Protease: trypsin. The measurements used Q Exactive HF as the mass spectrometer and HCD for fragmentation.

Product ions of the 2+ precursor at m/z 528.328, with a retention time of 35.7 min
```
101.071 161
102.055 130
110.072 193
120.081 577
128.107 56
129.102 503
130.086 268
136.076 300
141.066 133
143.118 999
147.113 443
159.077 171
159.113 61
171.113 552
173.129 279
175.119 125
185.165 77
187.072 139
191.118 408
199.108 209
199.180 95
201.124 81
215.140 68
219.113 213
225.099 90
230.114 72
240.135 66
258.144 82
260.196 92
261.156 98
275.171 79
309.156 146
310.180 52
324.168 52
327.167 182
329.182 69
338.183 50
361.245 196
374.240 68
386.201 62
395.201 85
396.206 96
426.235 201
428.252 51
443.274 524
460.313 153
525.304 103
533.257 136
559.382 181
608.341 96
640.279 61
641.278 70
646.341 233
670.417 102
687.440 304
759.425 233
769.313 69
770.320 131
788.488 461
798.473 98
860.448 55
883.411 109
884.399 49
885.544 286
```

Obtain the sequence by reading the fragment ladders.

Neutral precursor mass: 1054.641 Da, from m/z 528.328 at charge 2+.

In the y series, reading runs from the C-terminus and begins at water plus a proton (19.018):
y1 147.113: +128.095 = K
y2 260.196: +113.083 = L/I
y3 361.245: +101.049 = T
y4 460.313: +99.068 = V
y5 559.382: +99.069 = V
y6 687.440: +128.058 = Q
y7 788.488: +101.048 = T
y8 885.544: +97.056 = P
From the final y ion to the whole peptide (MH+): 170.10 = perhaps A + V, or G + L/I (order unknown)

Together the steps give (170.10 Da)PTQVVTLK, with each open stretch written as its mass. Leu and Ile weigh the same, so both are written L.

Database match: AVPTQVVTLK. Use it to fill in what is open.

AV accounts for the 170.10 gap (calc. 170.106).
Calculated mass 1054.639 Da; observed 1054.641 Da.

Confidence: 99%
Ion assignments:
  143.118 a2
  171.113 b2
  443.274 y8++
  129.102 y1-H2O
  788.488 y7
  147.113 y1
  687.440 y6
  885.544 y8
  130.086 y1-NH3
  426.235 VPTQ internal
  361.245 y3
  327.167 PTQ internal
  559.382 y5
  101.071 imm(Q)
  460.313 y4
  309.156 PTQ-H2O internal
  525.304 PTQVV internal
  670.417 y6-NH3
  260.196 y2
  329.182 TQV internal
  428.252 TQVV internal